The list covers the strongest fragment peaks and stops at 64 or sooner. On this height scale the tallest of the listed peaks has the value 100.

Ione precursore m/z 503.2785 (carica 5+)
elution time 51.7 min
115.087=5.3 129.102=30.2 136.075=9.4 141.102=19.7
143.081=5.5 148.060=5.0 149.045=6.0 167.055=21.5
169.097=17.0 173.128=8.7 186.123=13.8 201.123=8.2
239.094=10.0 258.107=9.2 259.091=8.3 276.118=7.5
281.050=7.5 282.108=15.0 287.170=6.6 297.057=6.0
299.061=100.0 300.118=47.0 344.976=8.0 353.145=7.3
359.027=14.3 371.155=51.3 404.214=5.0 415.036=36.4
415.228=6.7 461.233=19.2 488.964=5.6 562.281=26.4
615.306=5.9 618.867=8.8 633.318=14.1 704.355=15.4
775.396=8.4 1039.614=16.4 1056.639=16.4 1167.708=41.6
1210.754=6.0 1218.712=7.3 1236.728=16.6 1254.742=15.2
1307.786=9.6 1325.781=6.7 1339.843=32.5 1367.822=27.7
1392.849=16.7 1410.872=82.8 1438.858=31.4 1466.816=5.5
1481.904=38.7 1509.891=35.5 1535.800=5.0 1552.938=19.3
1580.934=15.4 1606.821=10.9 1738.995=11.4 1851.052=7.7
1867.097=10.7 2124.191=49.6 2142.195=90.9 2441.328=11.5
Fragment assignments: 148.060 -> y1, 276.118 -> y2, 404.214 -> y3, 461.233 -> y4, 562.281 -> y5, 633.318 -> y6, 704.355 -> y7, 775.396 -> y8, 2142.195 -> y19, 2441.328 -> y22, 169.097 -> b2, 371.155 -> b4, 258.107 -> y2-18, 259.091 -> y2-17, 615.306 -> y6-18, 2124.191 -> y19-18, 353.145 -> b4-18, 141.102 -> a2, 282.108 -> PSD-18 internal, 287.170 -> TGK internal, 300.118 -> PSD internal, 415.228 -> TGKQ internal
Peptide call: APSDPRLRQFLQKSLAAATGKQE (prob. 99%)
Formula: C109H182N34O34
Calculated monoisotopic mass: 2511.3558 Da
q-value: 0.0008
Protein: Somatostatin (Sst, P60041)
Position in protein: 25-47
Protein's organism: Mus musculus
Precursor neutral mass: 2511.356 Da

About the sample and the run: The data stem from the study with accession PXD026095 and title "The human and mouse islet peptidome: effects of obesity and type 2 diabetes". The study's record names Homo sapiens and Mus musculus. Proteolytic digestion was not part of the sample preparation. Mass spectrometer: Q Exactive.